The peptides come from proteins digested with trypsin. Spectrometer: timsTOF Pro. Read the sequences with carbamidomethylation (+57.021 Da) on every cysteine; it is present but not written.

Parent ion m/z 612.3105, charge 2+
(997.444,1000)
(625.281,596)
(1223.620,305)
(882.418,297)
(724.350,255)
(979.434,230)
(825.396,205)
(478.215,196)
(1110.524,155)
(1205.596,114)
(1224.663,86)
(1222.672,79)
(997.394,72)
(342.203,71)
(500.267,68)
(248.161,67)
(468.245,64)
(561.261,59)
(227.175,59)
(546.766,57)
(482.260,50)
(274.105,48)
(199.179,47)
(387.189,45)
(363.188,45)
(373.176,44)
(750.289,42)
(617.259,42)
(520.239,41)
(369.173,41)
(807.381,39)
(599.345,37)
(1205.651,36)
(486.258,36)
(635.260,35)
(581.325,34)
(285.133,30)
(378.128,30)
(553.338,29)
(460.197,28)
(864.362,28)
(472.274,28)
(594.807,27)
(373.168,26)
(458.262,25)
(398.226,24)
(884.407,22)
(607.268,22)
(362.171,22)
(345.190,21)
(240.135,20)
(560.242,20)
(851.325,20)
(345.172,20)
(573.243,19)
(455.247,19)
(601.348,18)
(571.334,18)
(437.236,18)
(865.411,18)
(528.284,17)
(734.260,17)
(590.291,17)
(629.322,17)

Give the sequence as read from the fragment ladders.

The 2+ precursor ion, m/z 612.3105, has neutral mass 1222.606 Da.

y ions, from the C-terminus, starting at water plus a proton (19.018):
y2 248.161: +229.143 = perhaps K + T (order unknown)
y3 363.188: +115.027 = D
y4 478.215: +115.027 = D
y5 625.281: +147.066 = F
y6 724.350: +99.069 = V
y7 825.396: +101.046 = T
y8 882.418: +57.022 = G
y9 997.444: +115.026 = D
y10 1110.524: +113.080 = L/I
MH+ minus the last y ion: 113.09 = L/I

Starting from a proton (1.007), the b series reads from the N-terminus:
b2 227.175: +226.168 = perhaps L/I + L/I
b3 342.203: +115.028 = D
b5 500.267: +158.064 = perhaps A + S, or G + T (order unknown)
b6 599.345: +99.078 = V

Sequence with mass gaps: LLDGTVFDD{229.143}. Any L could be I.

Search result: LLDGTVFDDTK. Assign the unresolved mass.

229.143 Da is TK, whose residues add up to 229.143.
Whole peptide: calculated 1222.608 Da, measured 1222.606.

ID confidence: 99%
Assigned peaks: y9 (997.44) | y5 (625.28) | p (1223.62) | y8 (882.42) | y6 (724.35) | y9-H2O (979.43) | y7 (825.40) | y4 (478.22) | y10 (1110.52) | b3 (342.20) | b5 (500.27) | y2 (248.16) | b2 (227.18) | y10-H2O++ (546.77) | b5-H2O (482.26) | int(DGT) (274.11) | a2 (199.18) | int(LDGT) (387.19) | y3 (363.19) | y7-H2O (807.38) | b6 (599.35) | b6-H2O (581.33) | int(FDD) (378.13) | y4-H2O (460.20) | a5 (472.27) | y5-H2O (607.27) | int(VFD) (362.17) | y3-H2O (345.17)